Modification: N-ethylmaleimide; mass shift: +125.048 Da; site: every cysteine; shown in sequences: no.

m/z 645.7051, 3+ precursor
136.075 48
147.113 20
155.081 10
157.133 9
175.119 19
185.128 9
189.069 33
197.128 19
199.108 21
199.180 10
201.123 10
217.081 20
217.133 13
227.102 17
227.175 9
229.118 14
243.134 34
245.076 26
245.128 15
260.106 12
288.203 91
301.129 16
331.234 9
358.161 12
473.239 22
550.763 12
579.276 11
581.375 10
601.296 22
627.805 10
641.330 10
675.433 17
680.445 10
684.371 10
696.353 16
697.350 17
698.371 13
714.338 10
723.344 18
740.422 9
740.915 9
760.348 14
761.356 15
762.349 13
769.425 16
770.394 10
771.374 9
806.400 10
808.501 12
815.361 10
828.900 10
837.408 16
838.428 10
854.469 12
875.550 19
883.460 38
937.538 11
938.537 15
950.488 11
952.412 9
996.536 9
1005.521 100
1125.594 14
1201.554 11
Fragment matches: {"147.113": "y1", "675.433": "y5", "875.550": "y7", "740.422": "y13++", "854.469": "y15++", "136.075": "Imm-Y"}
Top candidate: KVDIIADAAYSIFKRPK
Certainty: strong
PTMs: none
Chemical formula: C90H147N23O24
Calculated monoisotopic mass: 1934.0989 Da
Backbone bonds with an ion: 5 of 16
Order not shown by the fragments: K1-V2, D3-I4, I5-Y10, S11-I12, F13-P16

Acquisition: The sample was sourced from Rattus norvegicus. Study of how hyperglycemia affects heart sensitivity to ischemia-reperfusion. Isolated rat hearts were perfused ex vivo with normoglycemic or hyperglycemic Krebs-Henseleit buffer and submitted to ischemia-reperfusion, and cardiac mitochondria were analysed by label-free shotgun proteomics. The sample was digested using trypsin. Instrument | Q Exactive HF.